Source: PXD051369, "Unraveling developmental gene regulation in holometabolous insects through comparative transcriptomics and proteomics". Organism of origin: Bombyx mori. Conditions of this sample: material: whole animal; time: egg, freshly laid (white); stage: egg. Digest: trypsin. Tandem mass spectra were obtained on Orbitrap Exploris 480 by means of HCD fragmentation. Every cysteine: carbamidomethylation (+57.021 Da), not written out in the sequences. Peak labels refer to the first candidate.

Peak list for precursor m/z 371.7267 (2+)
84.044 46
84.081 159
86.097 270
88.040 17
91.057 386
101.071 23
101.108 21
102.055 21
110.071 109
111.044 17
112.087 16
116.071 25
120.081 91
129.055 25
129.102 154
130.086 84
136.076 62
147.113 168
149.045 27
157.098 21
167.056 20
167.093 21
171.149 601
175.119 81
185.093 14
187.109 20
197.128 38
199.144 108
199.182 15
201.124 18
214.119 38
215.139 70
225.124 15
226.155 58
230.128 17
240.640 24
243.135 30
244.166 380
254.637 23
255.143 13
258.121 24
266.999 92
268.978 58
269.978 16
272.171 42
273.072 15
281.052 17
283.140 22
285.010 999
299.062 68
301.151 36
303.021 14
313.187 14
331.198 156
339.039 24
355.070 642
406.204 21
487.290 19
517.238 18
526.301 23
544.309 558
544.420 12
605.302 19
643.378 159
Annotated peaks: [(84.081, "Imm-K-NH3"), (101.108, "Imm-K"), (129.102, "y1-H2O+"), (130.086, "y1-NH3+"), (147.113, "y1+"), (171.149, "a2+"), (199.144, "b2+"), (214.119, "internal VGG"), (226.155, "y2-H2O+"), (244.166, "y2+"), (301.151, "internal GGVS"), (313.187, "b4+"), (331.198, "y3+"), (487.290, "y5+"), (526.301, "y6-H2O+"), (544.309, "y6+"), (643.378, "y7+")]
What it could be:
1. VVGGVSPK [99%]
Modifications: none | Elemental formula: C33H59N9O10 | Bonds covered: 7 of 7 | Protein: Succinate--CoA ligase [ADP/GDP-forming] subunit alpha, mitochondrial (101739881, A0A8R2HNR7) | Position in protein: 67-74 | Taxon: Bombyx mori | Observed mass: 741.439 Da